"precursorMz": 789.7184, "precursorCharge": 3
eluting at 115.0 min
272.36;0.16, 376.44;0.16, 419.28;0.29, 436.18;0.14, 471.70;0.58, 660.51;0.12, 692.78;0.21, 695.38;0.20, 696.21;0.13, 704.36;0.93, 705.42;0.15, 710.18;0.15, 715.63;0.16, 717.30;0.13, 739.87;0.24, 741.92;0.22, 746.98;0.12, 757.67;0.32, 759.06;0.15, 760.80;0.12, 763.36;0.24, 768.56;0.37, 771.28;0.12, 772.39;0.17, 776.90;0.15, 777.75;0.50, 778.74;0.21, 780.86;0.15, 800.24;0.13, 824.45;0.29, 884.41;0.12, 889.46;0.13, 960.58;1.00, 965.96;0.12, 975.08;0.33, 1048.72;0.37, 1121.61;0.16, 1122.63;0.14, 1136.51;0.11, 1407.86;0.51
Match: [TMT6plex]-TGGSGAGATAPGGDGSLEEFFPR
Assignment confidence: 90%
Formula: C99[13C]4H156N27[15N]O36
Theoretical neutral mass: 2366.1342 Da
Error: -0.3 ppm
Intensity explained: 52%
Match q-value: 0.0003
Source protein: Myotubularin-related protein 2 (PAPYR_3456, A0ABQ8UMM0)
Location: 1999-2021
Protein's organism: Paratrimastix pyriformis
Precursor neutral mass: 2366.133 Da
Residues whose order the peaks leave open: T1-A6, A8-T9, P11-L17, E19-F20, P22-R23
What each peak is: 272.36 (y2); 419.28 (y3); 660.51 (b6); 695.38 (y5); 704.36 (y13^2); 717.30 (b7); 739.87 (y14^2); 763.36 (b17-H2O^2); 772.39 (b17^2); 824.45 (y6); 889.46 (b9); 960.58 (b10); 965.96 (b20-H2O^2); 975.08 (b20^2); 1048.72 (b21^2); 1407.86 (y13)

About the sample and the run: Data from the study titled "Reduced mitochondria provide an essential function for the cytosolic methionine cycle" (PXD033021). Biological source: Paratrimastix pyriformis. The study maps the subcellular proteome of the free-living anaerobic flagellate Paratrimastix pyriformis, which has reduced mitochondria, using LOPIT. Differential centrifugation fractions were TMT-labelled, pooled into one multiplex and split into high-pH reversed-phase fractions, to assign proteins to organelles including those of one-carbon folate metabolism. Sample conditions: material: cells; tmt channels: differential centrifugation subcellular fractions (LOPIT). The peptides come from proteins digested with trypsin. Acquisition details: instrument Orbitrap Fusion, fragmentation CID. Fragments were measured at unit resolution, so match them within 0.5 m/z.